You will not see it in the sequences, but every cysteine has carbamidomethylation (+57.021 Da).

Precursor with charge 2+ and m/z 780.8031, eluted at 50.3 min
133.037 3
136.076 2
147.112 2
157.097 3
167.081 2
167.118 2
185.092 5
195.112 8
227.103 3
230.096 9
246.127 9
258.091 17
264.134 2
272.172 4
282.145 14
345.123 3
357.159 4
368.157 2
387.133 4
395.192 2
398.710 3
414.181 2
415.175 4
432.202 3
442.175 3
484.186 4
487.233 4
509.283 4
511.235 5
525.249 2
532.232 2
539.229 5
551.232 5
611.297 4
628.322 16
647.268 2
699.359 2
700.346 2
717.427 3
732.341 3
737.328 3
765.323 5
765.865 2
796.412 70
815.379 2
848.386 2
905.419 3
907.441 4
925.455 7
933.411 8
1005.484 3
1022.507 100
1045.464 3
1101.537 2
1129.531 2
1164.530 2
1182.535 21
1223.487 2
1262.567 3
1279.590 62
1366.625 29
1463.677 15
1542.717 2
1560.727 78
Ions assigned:
mz,ion
147.112,y1
551.232,y4
487.233,y4-CH4SO
647.268,y5-CH4SO
1223.487,y10-CH4SO
246.127,a2
ID: CISCDTLCPM[Oxidation]CK
ID confidence: tentative
Other candidates: -

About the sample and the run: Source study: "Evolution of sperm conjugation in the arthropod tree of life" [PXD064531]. Conditions of this sample: organism: Cuerna striata; material: spermatostyles (pooled from several males); extract: SDS-PAGE gel slice, in-gel tryptic digest; fraction: gel slice 2. Digested with trypsin. The mass spectrometer used for acquisition was Orbitrap Fusion Lumos.